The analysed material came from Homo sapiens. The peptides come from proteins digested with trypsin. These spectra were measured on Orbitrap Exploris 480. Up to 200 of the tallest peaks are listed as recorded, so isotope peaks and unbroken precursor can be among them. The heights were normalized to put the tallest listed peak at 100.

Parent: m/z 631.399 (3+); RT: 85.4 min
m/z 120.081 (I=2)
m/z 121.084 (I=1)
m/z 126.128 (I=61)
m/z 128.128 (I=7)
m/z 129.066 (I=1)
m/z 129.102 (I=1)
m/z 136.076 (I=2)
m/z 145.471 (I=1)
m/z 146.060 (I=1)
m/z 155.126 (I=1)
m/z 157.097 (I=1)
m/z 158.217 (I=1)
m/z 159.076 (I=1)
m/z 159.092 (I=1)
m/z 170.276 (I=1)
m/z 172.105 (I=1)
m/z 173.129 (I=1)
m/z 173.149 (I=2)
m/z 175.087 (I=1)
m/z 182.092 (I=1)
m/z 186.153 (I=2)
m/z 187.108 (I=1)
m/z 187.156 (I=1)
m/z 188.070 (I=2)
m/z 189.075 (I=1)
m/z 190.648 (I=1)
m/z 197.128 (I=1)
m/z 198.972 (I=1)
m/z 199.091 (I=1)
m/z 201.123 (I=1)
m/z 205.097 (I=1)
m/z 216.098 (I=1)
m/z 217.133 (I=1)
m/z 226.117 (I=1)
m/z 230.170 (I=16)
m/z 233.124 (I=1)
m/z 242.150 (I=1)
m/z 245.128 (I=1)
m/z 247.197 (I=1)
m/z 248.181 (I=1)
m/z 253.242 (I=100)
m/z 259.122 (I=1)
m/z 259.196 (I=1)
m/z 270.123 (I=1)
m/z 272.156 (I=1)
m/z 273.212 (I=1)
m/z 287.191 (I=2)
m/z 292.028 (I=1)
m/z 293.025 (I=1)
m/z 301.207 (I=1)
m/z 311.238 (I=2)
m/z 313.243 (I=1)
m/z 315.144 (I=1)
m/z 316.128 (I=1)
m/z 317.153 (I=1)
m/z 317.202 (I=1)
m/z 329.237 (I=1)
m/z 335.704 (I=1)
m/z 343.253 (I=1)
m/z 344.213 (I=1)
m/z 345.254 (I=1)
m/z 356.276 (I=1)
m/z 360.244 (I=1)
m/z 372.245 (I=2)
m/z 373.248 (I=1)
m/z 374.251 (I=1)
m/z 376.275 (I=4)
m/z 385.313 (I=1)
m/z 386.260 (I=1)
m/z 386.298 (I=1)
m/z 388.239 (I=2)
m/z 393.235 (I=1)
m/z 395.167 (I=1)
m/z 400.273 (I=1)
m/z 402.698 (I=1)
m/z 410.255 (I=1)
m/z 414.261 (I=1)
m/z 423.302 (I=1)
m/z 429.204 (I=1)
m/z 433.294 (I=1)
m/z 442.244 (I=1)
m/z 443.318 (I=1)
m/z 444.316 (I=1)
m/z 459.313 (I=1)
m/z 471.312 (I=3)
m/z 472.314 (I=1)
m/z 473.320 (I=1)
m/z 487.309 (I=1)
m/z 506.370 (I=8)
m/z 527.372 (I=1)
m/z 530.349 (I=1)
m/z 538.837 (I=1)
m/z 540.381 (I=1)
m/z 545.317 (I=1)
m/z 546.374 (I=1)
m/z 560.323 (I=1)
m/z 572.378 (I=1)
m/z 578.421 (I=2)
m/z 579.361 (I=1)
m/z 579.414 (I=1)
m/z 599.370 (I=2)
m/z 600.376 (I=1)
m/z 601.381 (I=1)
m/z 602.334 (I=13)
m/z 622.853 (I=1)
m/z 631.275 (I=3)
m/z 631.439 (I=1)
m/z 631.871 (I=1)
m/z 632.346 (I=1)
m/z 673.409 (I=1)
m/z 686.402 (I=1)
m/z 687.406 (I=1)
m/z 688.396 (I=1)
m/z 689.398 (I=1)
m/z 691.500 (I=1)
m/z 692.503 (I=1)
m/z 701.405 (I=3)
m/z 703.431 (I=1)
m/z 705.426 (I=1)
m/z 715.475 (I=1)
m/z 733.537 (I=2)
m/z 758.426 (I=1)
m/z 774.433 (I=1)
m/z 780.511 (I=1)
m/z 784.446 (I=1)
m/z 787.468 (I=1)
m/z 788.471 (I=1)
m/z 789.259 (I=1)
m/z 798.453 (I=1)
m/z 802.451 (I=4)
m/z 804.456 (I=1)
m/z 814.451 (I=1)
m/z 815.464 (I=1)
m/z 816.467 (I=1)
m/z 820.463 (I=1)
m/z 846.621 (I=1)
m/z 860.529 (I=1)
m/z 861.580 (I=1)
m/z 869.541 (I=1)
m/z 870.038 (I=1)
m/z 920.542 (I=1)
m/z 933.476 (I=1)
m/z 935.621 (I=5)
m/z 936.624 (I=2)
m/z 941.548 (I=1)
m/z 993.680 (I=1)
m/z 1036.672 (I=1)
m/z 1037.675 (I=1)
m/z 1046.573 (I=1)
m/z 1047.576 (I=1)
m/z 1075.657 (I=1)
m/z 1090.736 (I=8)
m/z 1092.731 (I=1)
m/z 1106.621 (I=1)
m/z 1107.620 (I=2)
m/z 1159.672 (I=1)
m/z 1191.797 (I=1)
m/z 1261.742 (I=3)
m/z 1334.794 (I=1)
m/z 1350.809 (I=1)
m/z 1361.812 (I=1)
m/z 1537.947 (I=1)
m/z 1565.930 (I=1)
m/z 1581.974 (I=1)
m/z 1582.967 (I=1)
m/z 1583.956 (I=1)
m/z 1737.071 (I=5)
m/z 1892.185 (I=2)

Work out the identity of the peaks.
120.081 (immonium F), 121.084 (immonium F iso1), 126.128 (reporter ion), 128.128 (reporter ion), 230.170 (whole tag), 259.196 (a1), 287.191 (b1), 360.244 (a2), 376.275 (y1), 388.239 (b2), 459.313 (a3), 487.309 (b3), 602.334 (b4), 673.409 (a5), 701.405 (b5), 715.475 (int(PFIK(tmt))), 733.537 (y2), 784.446 (b6-18), 802.451 (b6), 846.621 (y3), 993.680 (y4), 1046.573 (b8), 1047.576 (b8 iso1), 1090.736 (y5), 1191.797 (y6), 1892.185 (precursor)

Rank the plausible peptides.
(tmt)-GTVDVTPFIK(tmt)K(tmt)
ID confidence: firm

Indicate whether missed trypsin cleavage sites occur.
After K10; 1 in total.

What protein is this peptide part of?
Protein O-GlcNAcase (OGA, O60502), residues 782 to 792.

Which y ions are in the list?
y1, y2, y3, y4, y5 and y6.

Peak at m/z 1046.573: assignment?
The ion b8 gives the peak at m/z 1046.573; it corresponds to the first 8 residues (GTVDVTPF), charge 1+.